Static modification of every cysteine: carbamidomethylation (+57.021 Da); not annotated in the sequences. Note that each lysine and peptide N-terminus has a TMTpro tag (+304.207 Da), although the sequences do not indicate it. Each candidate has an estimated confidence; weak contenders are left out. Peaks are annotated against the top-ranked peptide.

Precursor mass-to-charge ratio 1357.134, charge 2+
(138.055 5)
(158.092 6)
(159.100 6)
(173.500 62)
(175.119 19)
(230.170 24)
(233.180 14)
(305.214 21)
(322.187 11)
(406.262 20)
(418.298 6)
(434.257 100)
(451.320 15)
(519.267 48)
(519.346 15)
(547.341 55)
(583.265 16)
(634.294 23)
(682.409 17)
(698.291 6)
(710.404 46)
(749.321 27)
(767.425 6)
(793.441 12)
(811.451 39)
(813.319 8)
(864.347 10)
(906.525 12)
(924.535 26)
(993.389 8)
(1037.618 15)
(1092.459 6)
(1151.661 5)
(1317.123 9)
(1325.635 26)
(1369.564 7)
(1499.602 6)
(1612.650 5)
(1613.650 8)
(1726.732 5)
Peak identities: 175.12 -> y1; 322.19 -> y2; 583.27 -> y4; 698.29 -> y5; 813.32 -> y6; 434.26 -> b1; 547.34 -> b2; 710.40 -> b3; 811.45 -> b4; 924.54 -> b5; 1037.62 -> b6; 1151.66 -> b7; 158.09 -> y1-NH3; 519.27 -> y4-CH4SO; 634.29 -> y5-CH4SO; 749.32 -> y6-CH4SO; 864.35 -> y7-CH4SO; 993.39 -> y8-CH4SO; 1092.46 -> y9-CH4SO; 1369.56 -> y11-CH4SO; 1612.65 -> y13-CH4SO; 793.44 -> b4-H2O; 906.53 -> b5-H2O; 406.26 -> a1; 519.35 -> a2; 682.41 -> a3; 305.21 -> cleaved tag; 1613.65 -> y13-CH4SO iso1
Shortlist:
- ELYTLLNENYVEDDDNM[Oxidation]FR	99%
Elemental formula: C112[13C]7H178N26[15N]2O42S
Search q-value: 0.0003
Observed mass: 2712.253 Da

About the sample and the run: Species of origin: Rattus norvegicus. Proteins were digested with trypsin. Fragmentation: HCD; instrument: Orbitrap Fusion.